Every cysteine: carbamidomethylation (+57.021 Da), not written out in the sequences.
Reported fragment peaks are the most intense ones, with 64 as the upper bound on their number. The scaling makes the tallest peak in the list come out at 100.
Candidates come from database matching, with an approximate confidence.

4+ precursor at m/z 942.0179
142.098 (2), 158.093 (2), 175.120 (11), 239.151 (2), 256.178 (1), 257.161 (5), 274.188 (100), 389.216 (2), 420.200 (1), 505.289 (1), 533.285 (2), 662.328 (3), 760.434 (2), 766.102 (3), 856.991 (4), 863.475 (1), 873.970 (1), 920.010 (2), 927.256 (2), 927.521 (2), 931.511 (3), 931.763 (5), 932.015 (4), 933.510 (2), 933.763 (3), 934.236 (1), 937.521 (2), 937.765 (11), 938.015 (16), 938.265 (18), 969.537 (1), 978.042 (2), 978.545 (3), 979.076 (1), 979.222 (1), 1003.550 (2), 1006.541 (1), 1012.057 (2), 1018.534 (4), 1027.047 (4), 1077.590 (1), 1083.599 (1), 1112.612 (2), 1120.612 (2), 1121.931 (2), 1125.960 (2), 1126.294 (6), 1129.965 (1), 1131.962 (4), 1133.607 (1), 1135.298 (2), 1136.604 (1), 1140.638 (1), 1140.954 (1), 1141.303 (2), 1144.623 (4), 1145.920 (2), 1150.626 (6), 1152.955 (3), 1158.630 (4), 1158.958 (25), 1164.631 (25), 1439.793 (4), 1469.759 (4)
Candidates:
  AGGPHLEYFVRLEVRRGDLAALLSGVRQVSEDVR [0.90]
Mods: none; Elemental formula: C165H270N52O49; Mass error: +5.1 ppm; Species: Homo sapiens; Measured neutral mass: 3764.042 Da; Order not fixed by the main ion series: A1-H5, Y8-E13, V14-G17, A20-S24, G25-R27, Q28-E31
Interpreted peaks: a_3 (158.093), y_1 (175.120), y_2-H2O (256.178), y_2-NH3 (257.161), y_2 (274.188), y_3 (389.216), b_5 (420.200), a_6 (505.289), b_6 (533.285), b_7 (662.328), y_21+++ (766.102), y_16++ (856.991), b_16-H2O++ (932.015), precursor-H2O++++ (937.521), precursor-NH3++++ (937.765), precursor-NH3++++ M+1 (938.015), precursor-NH3++++ M+2 (938.265), b_17++ (969.537), b_27+++ (978.545), y_19-H2O++ (1012.057), b_18-NH3++ (1018.534), b_18++ (1027.047), b_19++ (1083.599), b_31+++ (1126.294), y_10 (1144.623), b_32+++ (1164.631), y_13-H2O (1439.793), b_13 (1469.759)

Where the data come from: The sample derives from Homo sapiens. The proteins were cleaved with trypsin. Spectra were acquired by HCD fragmentation.